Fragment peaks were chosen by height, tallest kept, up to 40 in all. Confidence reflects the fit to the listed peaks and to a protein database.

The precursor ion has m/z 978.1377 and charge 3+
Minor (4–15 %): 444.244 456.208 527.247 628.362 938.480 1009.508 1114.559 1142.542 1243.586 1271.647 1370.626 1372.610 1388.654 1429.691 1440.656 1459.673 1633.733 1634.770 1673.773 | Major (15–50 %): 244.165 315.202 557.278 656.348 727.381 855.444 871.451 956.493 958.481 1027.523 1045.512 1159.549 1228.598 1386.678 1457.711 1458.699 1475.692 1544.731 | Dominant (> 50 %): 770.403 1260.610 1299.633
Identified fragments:
244.165 y2 +PK
315.202 y3 +A
444.244 y4 +E
770.403 y7 +PTQ
871.451 y8 +T
958.481 y9 +S
1045.512 y10 +S
1159.549 y11 +N
1260.610 y12 +T
1388.654 y13 +Q
1475.692 y14 +S
557.278 b5
656.348 b6 +V
727.381 b7 +A
855.444 b8 +Q
956.493 b9 +T
1027.523 b10 +A
1114.559 b11 +S
1228.598 b12 +N
1299.633 b13 +A
1386.678 b14 +S
1457.711 b15 +A
1544.731 b16 +S
1142.542 y11-NH3
1243.586 y12-NH3
938.480 b9-H2O
1009.508 b10-H2O
1271.647 a13
456.208 internal PTQE
527.247 internal PTQEA
Peptide call: RNSAQVAQTASNASASQTNSSTPTQEAPK (99%)
Elemental formula: C116H194N40O49 | Monoisotopic mass: 2931.3918 Da | Error: -0.2 ppm | Explained intensity: 90% | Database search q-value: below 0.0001 | Organism: Sordaria macrospora | Measured neutral mass: 2931.391 Da | Order taken from the database: R1-Q5, P23-Q25, P28-K29

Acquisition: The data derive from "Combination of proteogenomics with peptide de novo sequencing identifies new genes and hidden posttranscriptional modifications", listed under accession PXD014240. Taxonomy: Sordaria macrospora. The sample: strain: R19027 (wild type); genotype: wild type; genome: PRJNA391581; material: mycelium; time: 7 days; medium: BMM liquid medium; method: trypsin digestion, pH 8. Cleaved with trypsin.